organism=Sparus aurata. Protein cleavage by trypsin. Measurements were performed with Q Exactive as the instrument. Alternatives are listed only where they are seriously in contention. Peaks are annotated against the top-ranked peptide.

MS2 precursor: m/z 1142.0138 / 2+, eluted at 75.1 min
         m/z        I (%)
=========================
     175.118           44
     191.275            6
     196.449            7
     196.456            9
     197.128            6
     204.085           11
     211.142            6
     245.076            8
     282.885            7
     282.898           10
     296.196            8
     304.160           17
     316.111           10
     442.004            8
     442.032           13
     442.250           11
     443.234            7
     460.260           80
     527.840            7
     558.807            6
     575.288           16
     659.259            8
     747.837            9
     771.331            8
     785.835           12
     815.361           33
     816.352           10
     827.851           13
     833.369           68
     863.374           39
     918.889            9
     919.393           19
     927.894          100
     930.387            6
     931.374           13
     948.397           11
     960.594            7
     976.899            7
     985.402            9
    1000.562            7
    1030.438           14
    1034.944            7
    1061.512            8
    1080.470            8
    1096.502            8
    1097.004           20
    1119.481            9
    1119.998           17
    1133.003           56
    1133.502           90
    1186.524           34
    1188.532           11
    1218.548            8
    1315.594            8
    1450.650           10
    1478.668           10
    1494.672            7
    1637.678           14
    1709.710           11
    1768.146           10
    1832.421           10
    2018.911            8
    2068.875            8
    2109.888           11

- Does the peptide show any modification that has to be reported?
  Yes, carbamidomethylation on C7.

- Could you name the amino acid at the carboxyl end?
  Arginine, i.e. R.

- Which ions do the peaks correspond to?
  175.118 y1 +R | 304.160 y2 +E | 460.260 y3 +R | 575.288 y4 +D | 833.369 y6 +EE | 948.397 y7 +D | 1494.672 y12 | 747.837 y12²⁺ | 827.851 y13²⁺ +C[Carbamidomethyl] | 863.374 y14²⁺ +A | 927.894 y15²⁺ +E | 985.402 y16²⁺ +D | 2068.875 y17 +V | 1034.944 y17²⁺ | 1080.470 b9 | 1450.650 b13 | 442.250 y3-H2O | 443.234 y3-NH3 | 815.361 y6-H2O | 930.387 y7-H2O | 931.374 y7-NH3 | 1030.438 y8-NH3 | 1186.524 y10-NH3 | 1637.678 y13-NH3 | 918.889 y15-H2O²⁺ | 976.899 y16-NH3²⁺ | 197.128 b2-H2O | 296.196 b3-H2O | 771.331 b7-H2O | 1119.481 b10-H2O | 1218.548 b11-H2O | 1133.003 parent-H2O²⁺ | 1133.502 parent-NH3²⁺ | 245.076 int. DE | 316.111 int. DEA | 919.393 y15-H2O²⁺ iso1

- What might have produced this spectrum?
  LTVDEAC[Carbamidomethyl]YQGVVDEEDRER (confident)

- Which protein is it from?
  Desmoplakin b (LOC115591463, A0A671W225), residues 1557 to 1575.